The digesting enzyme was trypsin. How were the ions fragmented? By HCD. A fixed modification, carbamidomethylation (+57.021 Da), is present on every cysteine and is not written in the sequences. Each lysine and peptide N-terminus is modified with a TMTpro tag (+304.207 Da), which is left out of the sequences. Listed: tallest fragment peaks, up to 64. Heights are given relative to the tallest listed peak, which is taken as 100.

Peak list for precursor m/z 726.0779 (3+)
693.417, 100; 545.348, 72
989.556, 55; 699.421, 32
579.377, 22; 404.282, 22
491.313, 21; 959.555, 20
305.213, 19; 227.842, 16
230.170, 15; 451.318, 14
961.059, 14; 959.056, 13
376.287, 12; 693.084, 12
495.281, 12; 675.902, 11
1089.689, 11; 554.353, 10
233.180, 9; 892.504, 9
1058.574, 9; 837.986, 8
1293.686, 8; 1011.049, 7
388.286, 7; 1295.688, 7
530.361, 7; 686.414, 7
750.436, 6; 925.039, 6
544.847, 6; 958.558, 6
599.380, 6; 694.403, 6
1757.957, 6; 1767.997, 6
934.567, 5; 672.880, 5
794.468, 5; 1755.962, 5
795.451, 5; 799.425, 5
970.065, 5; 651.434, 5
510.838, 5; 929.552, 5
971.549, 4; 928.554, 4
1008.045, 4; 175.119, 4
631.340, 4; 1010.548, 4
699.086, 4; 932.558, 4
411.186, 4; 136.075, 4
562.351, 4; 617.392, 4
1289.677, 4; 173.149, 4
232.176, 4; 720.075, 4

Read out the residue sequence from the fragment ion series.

Precursor at m/z 726.0779 and 3+, hence neutral mass 2175.212 Da.

In the y series, reading runs from the C-terminus and begins at water plus a proton (19.018):
y1 451.318: +432.300 = K(+304.21)
y2 579.377: +128.059 = Q
y3 694.403: +115.026 = D
y4 795.451: +101.048 = T
y5 892.504: +97.053 = P
y6 989.556: +97.052 = P
The whole peptide (MH+) lies 1186.66 above the last y ion, matching unidentified residues

We read the b series from the N-terminus, starting from a proton (1.007):
b1 404.282: +403.275 = V with the terminal +304.21
b2 491.313: +87.031 = S

From b 491.313, y 989.556 and the neutral mass: 696.36 = unidentified residues

These singly charged ions give only part of the sequence: VS<gap 696.36>PPTDQK.

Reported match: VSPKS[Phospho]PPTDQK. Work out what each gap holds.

PK[TMTpro]S[Phospho] weighs 696.353, for the gap of 696.36.
Total: 2175.212 Da calculated, 2175.212 Da from the precursor.

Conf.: near certain
Explained peaks: cleaved tag = 305.213; a1 = 376.287; b1 = 404.282; internal PPTD = 411.186; y1 = 451.318; b2 = 491.313; y6++ = 495.281; b4++ = 510.838; internal PK = 530.361; b5-H3PO4++ = 545.348; y2-NH3 = 562.351; y2 = 579.377; internal SPK-H2O = 599.380; internal SPK = 617.392; precursor-H3PO4+++ = 693.417; y3 = 694.403; precursor-H2O+++ = 720.075; b9-H3PO4++ = 750.436; y9-H3PO4++ = 794.468; y4 = 795.451; b9++ = 799.425; y10-H3PO4++ = 837.986; y5 = 892.504; y6-H2O = 971.549; y6 = 989.556; y7-H3PO4 = 1058.574; b5-H3PO4 = 1089.689